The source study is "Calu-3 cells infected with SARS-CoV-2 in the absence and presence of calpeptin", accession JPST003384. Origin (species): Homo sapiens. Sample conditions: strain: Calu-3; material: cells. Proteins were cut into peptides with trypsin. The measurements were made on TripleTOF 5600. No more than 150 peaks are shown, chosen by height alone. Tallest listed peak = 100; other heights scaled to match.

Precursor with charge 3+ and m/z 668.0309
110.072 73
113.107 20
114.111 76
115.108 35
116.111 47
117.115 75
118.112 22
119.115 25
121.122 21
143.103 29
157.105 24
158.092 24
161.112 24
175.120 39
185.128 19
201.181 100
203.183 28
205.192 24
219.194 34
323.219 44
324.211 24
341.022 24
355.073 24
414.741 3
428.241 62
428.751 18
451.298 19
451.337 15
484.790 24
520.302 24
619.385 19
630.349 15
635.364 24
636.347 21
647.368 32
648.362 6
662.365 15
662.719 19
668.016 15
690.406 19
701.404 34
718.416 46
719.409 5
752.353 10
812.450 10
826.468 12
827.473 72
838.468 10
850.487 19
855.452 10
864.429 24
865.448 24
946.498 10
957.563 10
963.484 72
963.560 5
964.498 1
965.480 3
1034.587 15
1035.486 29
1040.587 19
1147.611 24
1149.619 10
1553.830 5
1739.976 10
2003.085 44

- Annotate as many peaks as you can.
  175.120 (y1 +R), 635.364 (y5), 864.429 (y7 +ND), 963.484 (y8 +V), 1147.611 (y10 +LA), 647.368 (b3 +[iTRAQ8plex]-RGE), 718.416 (b4 +A), 428.241 (b5++ +H), 484.790 (b6++ +L), 520.302 (b7++ +A), 158.092 (y1-NH3), 630.349 (b3-NH3), 619.385 (a3), 662.365 (p-NH3+++), 110.072 (immonium H), 113.107 (reporter), 114.111 (reporter), 115.108 (reporter), 116.111 (reporter), 117.115 (reporter), 118.112 (reporter), 119.115 (reporter), 121.122 (reporter)

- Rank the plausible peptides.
  [iTRAQ8plex]-RGEAHLAVNDFELAR [99%]

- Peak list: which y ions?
  y1, y5, y7, y8 and y10.

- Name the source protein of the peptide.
  Peptidyl-prolyl cis-trans isomerase FKBP4 (FKBP4, Q02790), residues 359 to 373.